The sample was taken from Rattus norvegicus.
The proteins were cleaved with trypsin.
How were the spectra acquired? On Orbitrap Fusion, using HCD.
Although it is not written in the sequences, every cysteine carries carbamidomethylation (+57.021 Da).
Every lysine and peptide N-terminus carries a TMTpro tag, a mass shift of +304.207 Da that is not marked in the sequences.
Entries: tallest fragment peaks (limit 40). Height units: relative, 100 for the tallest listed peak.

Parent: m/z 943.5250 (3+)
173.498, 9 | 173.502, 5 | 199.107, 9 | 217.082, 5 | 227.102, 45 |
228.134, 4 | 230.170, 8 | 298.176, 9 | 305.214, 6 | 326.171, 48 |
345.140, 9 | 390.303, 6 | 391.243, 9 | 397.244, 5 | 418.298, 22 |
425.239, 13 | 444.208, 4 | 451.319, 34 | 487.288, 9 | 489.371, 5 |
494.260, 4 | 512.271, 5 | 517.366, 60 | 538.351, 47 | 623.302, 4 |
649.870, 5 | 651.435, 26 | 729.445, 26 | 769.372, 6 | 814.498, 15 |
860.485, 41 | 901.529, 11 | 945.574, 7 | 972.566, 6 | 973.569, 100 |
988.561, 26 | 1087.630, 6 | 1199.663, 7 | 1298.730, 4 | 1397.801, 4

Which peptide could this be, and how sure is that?
LVPDMIPEVVSEQVSSYLSK (secure)

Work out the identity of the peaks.
mz,ion
199.107,internal-PE-CO
217.082,internal-SE
227.102,internal-PE
228.134,internal-QV
305.214,intact tag
326.171,internal-PEV
345.140,internal-SEQ
390.303,a1
418.298,b1
425.239,internal-PEVV
444.208,internal-VSEQ
451.319,y1
489.371,a2
512.271,internal-PEVVS
517.366,b2
538.351,y2
651.435,y3
729.445,b4
814.498,y4
860.485,b5
901.529,y5
945.574,a6
973.569,b6
988.561,y6
1087.630,y7
1199.663,b8
1298.730,b9
1397.801,b10

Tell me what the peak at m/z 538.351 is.
The ion y2 gives the peak at m/z 538.351; it corresponds to the last 2 residues (SK), charge 1+.

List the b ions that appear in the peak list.
b1, b2, b4, b5, b6, b8, b9 and b10.

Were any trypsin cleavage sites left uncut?
No site was missed.